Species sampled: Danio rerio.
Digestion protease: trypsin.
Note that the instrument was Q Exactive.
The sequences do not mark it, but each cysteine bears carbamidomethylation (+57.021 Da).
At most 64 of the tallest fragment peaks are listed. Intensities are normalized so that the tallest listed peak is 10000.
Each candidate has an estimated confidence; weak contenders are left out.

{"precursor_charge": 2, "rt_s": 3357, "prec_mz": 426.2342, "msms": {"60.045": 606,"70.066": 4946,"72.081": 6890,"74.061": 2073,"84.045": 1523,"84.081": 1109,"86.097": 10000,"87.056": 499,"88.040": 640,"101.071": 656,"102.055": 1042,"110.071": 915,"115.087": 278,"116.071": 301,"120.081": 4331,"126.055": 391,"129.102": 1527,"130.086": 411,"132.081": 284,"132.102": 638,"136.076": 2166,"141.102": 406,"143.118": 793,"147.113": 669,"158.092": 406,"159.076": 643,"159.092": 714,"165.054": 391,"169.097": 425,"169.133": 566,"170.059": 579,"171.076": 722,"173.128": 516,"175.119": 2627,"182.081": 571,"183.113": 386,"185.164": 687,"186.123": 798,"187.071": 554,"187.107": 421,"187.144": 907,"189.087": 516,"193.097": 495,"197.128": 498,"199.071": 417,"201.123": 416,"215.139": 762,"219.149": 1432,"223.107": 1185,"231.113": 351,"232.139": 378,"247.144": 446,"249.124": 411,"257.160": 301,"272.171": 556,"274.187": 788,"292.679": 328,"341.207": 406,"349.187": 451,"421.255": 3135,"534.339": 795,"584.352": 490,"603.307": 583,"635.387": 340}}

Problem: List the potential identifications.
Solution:
- ESTIFVR, probability 0.98

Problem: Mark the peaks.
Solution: imm. S at 60.045 | imm. V at 72.081 | imm. T at 74.061 | imm. E-H2O at 84.045 | imm. L/I at 86.097 | a1+ at 102.055 | imm. F at 120.081 | y1-NH3+ at 158.092 | y1+ at 175.119 | TI-CO internal at 187.144 | a2+ at 189.087 | TI-H2O internal at 197.128 | b2-H2O+ at 199.071 | TI internal at 215.139 | FV-CO internal at 219.149 | FV internal at 247.144 | y2-NH3+ at 257.160 | y2+ at 274.187 | y3+ at 421.255 | y4+ at 534.339 | y5+ at 635.387

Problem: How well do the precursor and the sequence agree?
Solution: Taking 426.2347 as the calculated m/z, the error equals -1.2 ppm.